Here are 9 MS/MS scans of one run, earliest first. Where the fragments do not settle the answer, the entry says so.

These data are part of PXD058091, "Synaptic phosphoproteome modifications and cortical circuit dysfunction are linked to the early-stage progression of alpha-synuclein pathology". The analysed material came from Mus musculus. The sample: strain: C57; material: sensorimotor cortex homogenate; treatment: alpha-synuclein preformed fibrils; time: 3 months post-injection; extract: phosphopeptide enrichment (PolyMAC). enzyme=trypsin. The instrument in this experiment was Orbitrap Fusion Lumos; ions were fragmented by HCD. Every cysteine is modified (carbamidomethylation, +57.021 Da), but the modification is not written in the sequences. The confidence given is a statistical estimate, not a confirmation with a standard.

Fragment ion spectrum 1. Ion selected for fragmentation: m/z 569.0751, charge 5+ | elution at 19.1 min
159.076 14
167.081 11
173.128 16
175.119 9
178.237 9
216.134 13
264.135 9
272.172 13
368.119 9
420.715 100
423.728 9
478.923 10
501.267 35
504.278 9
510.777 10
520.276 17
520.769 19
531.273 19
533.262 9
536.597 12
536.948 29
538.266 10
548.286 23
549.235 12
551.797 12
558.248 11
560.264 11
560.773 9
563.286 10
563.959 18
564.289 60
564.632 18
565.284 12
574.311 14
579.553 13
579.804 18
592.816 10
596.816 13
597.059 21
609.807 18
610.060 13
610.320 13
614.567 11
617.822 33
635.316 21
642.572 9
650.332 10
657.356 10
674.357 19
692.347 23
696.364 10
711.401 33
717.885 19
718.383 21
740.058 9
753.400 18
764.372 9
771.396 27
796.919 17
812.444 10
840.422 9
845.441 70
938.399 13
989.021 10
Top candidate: ASGGSS[Phospho]PNQASKPSASLSSHNRPPVQGR
ID confidence: uncertain, 60%
Lower-ranked matches: ASGGS[Phospho]SPNQASKPSASLSSHNRPPVQGR, outside chance, 15%; ASGGSSPNQAS[Phospho]KPSASLSSHNRPPVQGR, outside chance, 10%
These differ only in where the modification sits.
Protein match: Synapsin-3 (Syn3, Q8JZP2)
Peak identities under the best match: y1 (175.119), y10 2+ (574.311), y11 2+ (617.822), y12 2+ (674.357), y13 2+ (717.885), y13 3+ (478.923), y14 2+ (753.400), y15 2+ (796.919), y16 2+ (845.441), y16 3+ (563.959), y21 3+ (740.058), b2 (159.076), y13 2+ iso1 (718.383)

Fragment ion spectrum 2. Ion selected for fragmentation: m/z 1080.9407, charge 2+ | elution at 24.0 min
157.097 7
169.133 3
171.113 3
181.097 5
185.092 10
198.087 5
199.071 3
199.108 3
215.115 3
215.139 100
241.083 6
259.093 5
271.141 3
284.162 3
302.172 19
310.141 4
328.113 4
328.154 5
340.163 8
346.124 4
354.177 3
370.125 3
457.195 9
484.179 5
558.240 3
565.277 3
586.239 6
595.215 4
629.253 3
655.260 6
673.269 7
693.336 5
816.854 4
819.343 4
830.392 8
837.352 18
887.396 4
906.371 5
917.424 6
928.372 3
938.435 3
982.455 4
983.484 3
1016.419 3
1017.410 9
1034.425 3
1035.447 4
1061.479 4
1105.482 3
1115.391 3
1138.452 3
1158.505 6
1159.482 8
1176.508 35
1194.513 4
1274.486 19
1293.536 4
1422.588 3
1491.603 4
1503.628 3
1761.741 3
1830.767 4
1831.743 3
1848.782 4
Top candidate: AAQS[Phospho]PQQHSSGDPTEEESPV
ID confidence: secure, 99%
Lower-ranked matches: n/a
Share of listed intensity explained: 69% | Cleavages seen: 5 of 19 | Protein match: Monocarboxylate transporter 1 (Slc16a1, P53986)
Peak identities: y2 (215.139), y3 (302.172), y8 (887.396), b3 (271.141), b8 (928.372), b12 (1274.486), y3-H2O (284.162), b4-H3PO4 (340.163), b6-H3PO4 (565.277), b7-H3PO4 (693.336), b8-H3PO4 (830.392), b9-H3PO4 (917.424), b11-H3PO4 (1061.479), b12-H3PO4 (1176.508), b16-H3PO4 2+ (816.854), b17-H3PO4 (1761.741), b18-H3PO4 (1848.782), internal-SP-CO (157.097), internal-PT-CO (171.113), internal-PT-H2O (181.097), internal-SP (185.092), internal-PT (199.108), internal-EE-H2O (241.083), internal-EE (259.093), internal-PTE-H2O (310.141), internal-EES-H2O (328.113), internal-PTE (328.154), internal-EES (346.124), internal-PQQ (354.177), internal-PTEE (457.195), internal-PTEEE (586.239), internal-PTEEES (673.269)

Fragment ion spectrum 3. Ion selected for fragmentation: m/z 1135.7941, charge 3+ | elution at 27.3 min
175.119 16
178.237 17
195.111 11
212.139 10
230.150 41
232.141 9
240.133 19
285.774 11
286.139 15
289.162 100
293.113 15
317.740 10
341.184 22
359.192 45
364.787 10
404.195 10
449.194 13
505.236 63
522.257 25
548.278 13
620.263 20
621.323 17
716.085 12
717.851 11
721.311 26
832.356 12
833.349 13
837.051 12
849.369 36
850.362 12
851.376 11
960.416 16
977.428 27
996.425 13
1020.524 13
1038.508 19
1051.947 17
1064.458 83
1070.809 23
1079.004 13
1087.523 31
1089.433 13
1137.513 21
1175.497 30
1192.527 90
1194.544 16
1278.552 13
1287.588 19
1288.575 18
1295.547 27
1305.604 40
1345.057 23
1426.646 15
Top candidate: TKEYVS[Phospho]NDATQS[Phospho]DDEEKLQSQQTDTDGGR
ID confidence: uncertain, 45%
Lower-ranked matches: TKEYVS[Phospho]NDAT[Phospho]QSDDEEKLQSQQTDTDGGR, outside chance, 30%; TKEYVSNDAT[Phospho]QS[Phospho]DDEEKLQSQQTDTDGGR, outside chance, 25%
These differ only in where the modification sits.
Protein match: WD repeat-containing protein 44 (Wdr44, Q6NVE8)
Peak identities under the best match: y1 (175.119), y2 (232.141), y3 (289.162), y5 (505.236), y6 (620.263), y7 (721.311), y8 (849.369), y9 (977.428), y10 (1064.458), y11 (1192.527), y12 (1305.604), b2 (230.150), b3 (359.192), b4 (522.257), b5 (621.323), y11-NH3 (1175.497), y12-H2O (1287.588), y12-NH3 (1288.575), b2-H2O (212.139), b3-H2O (341.184), internal-EY (293.113)

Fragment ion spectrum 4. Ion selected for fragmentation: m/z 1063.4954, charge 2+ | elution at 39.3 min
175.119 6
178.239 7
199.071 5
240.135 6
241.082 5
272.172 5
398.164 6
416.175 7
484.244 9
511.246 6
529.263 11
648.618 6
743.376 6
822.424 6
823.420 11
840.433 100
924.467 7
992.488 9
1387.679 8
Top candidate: AGTDALLSTSTST[Phospho]PPQQNTR
ID confidence: outside chance, 25%
Lower-ranked matches: AGTDALLS[Phospho]TSTSTPPQQNTR, outside chance, 15%; AGTDALLSTS[Phospho]TSTPPQQNTR, outside chance, 15%; AGTDALLSTSTS[Phospho]TPPQQNTR, outside chance, 10%
These differ only in where the modification sits.
Peak identities under the best match: y1 (175.119), y6 (743.376), y7 (840.433), b5 (416.175), b6 (529.263), y7-H2O (822.424), b5-H2O (398.164), b6-H2O (511.246)

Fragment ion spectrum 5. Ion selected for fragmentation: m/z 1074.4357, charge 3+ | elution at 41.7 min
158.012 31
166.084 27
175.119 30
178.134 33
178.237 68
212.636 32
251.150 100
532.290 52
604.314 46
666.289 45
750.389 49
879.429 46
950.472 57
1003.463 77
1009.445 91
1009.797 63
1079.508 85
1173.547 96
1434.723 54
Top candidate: LHHYDERS[Phospho]DGESDS[Phospho]PEKEAEFAPYPR
ID confidence: outside chance, 30%
Lower-ranked matches: LHHYDERSDGES[Phospho]DS[Phospho]PEKEAEFAPYPR, outside chance, 25%; LHHYDERS[Phospho]DGES[Phospho]DSPEKEAEFAPYPR, outside chance, 25%
These differ only in where the modification sits.
Peak identities under the best match: y1 (175.119), y4 (532.290), y6 (750.389), y7 (879.429), y8 (950.472), y9 (1079.508), y10 2+ (604.314), b2 (251.150), b5 (666.289)

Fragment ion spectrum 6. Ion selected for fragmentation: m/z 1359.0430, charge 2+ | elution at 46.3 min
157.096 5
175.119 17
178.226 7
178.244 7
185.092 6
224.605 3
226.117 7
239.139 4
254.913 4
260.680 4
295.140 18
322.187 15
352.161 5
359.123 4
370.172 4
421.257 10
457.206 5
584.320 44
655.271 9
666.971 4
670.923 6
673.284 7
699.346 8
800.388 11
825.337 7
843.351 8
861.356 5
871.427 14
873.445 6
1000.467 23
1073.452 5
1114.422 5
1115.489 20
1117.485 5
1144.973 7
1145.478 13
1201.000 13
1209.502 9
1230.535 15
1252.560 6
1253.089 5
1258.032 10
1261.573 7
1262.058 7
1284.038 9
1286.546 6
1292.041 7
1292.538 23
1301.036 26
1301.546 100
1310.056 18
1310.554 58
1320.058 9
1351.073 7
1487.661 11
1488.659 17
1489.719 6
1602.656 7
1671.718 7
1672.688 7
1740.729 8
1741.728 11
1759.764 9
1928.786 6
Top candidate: SPQGSSESTSS[Phospho]DKEDDEATDYVFR
ID confidence: favoured, 70%
Lower-ranked matches: SPQGSSESTS[Phospho]SDKEDDEATDYVFR, outside chance, 20%
These differ only in where the modification sits.
Protein match: Small G protein signaling modulator 1 (Sgsm1, Q8BPQ7)
Peak identities under the best match: y1 (175.119), y2 (322.187), y3 (421.257), y4 (584.320), y5 (699.346), y6 (800.388), y7 (871.427), y8 (1000.467), y9 (1115.489), y10 (1230.535), y12 (1487.661), b2 (185.092), b4 (370.172), b5 (457.206), b7 (673.284), b9 (861.356), y14-H3PO4 (1671.718), b3-H2O (295.140), b4-H2O (352.161), b7-H2O (655.271), b9-H2O (843.351), a2 (157.096), parent-H3PO4 2+ (1310.056), y12 iso1 (1488.659)

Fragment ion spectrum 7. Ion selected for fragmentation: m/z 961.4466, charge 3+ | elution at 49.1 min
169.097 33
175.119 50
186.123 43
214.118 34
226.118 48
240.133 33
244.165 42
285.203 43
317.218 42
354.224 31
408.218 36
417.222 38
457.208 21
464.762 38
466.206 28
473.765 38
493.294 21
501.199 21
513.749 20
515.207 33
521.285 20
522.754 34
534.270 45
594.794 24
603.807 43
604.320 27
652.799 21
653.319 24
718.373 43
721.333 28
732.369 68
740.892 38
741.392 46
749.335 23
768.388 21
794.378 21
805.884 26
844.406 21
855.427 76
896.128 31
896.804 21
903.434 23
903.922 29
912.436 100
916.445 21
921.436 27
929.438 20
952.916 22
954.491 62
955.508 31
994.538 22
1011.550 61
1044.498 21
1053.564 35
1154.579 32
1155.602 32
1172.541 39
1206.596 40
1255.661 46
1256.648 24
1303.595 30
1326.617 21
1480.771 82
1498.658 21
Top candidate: RKS[Phospho]S[Phospho]SSVHLMEPQTTVVHNATDGIK
ID confidence: outside chance, 25%
Lower-ranked matches: RKS[Phospho]SSS[Phospho]VHLMEPQTTVVHNATDGIK, outside chance, 25%; RKS[Phospho]SS[Phospho]SVHLMEPQTTVVHNATDGIK, outside chance, 20%; RKSS[Phospho]SS[Phospho]VHLMEPQTTVVHNATDGIK, outside chance, 10%
These differ only in where the modification sits.
Peak identities under the best match: y3 (317.218), y6 (604.320), y7 (718.373), y8 (855.427), y9 (954.491), y10 (1053.564), y12 (1255.661), y14 (1480.771), y14 2+ (740.892), b2 (285.203), y14-NH3 2+ (732.369), b3-H3PO4 (354.224), b8-H3PO4 2+ (466.206), b9-H3PO4 (1044.498), b9-H3PO4 2+ (522.754), b11-H3PO4 2+ (652.799), y14 2+ iso1 (741.392)

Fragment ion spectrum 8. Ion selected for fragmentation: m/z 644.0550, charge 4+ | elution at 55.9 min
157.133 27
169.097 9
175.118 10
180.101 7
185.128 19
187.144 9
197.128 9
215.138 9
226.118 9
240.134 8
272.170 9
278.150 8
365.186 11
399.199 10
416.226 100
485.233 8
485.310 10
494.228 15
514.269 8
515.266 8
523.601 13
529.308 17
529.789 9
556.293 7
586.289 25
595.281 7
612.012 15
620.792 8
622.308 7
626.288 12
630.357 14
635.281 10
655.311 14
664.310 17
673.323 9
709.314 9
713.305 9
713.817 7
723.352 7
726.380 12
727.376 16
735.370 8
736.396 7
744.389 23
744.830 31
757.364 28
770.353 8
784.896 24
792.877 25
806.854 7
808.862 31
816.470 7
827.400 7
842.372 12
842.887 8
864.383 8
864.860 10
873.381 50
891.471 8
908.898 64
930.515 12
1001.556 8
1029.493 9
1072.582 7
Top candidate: AS[Phospho]PQHSPHYLASSPAAFNTLPSGR
ID confidence: uncertain, 45%
Lower-ranked matches: ASPQHS[Phospho]PHYLASSPAAFNTLPSGR, uncertain, 45%
These differ only in where the modification sits.
Protein match: Nuclear pore membrane glycoprotein 210 (Nup210, Q9QY81)
Peak identities under the best match: y1 (175.118), y4 (416.226), y5 (529.308), y6 (630.357), y7 (744.389), y8 (891.471), b11 2+ (635.281), y4-NH3 (399.199), y7-H2O (726.380), y7-NH3 (727.376), b9-H3PO4 2+ (494.228), b11-H3PO4 2+ (586.289), b13-H3PO4 2+ (673.323), b13-H2O 2+ (713.305), b15-H3PO4 2+ (757.364), b16-H3PO4 2+ (792.877), internal-PAA (240.134)

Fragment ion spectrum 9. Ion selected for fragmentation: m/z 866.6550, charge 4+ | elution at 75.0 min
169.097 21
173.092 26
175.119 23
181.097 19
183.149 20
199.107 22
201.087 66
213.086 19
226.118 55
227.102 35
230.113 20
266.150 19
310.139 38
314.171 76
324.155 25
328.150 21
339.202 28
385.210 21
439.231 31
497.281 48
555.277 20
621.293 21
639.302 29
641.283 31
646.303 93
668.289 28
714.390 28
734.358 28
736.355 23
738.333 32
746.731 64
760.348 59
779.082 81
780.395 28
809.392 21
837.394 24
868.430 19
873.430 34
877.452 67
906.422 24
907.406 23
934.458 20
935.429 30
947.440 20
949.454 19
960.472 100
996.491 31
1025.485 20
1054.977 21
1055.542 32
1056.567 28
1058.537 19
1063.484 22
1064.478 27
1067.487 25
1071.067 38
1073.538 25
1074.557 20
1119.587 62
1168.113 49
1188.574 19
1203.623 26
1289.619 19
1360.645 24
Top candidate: AELAPETTET[Phospho]PVETPETVQATDLSLNPEEGSK
ID confidence: uncertain, 40%
Lower-ranked matches: AELAPETTETPVET[Phospho]PETVQATDLSLNPEEGSK, outside chance, 20%; AELAPETT[Phospho]ETPVETPETVQATDLSLNPEEGSK, outside chance, 10%; AELAPET[Phospho]TETPVETPETVQATDLSLNPEEGSK, outside chance, 10%
These differ only in where the modification sits.
Protein match: Proline-rich transmembrane protein 2 (Prrt2, E9PUL5)
Peak identities under the best match: y6 (646.303), y7 (760.348), y8 (873.430), y10 (1073.538), y11 (1188.574), y12 (1289.619), b2 (201.087), b3 (314.171), b4 (385.210), y10-H2O (1055.542), y14-NH3 2+ (736.355), y18-NH3 2+ (949.454), b10-H3PO4 (1025.485), a2 (173.092), internal-PET-H2O (310.139), internal-PET (328.150), internal-PETVQ (555.277)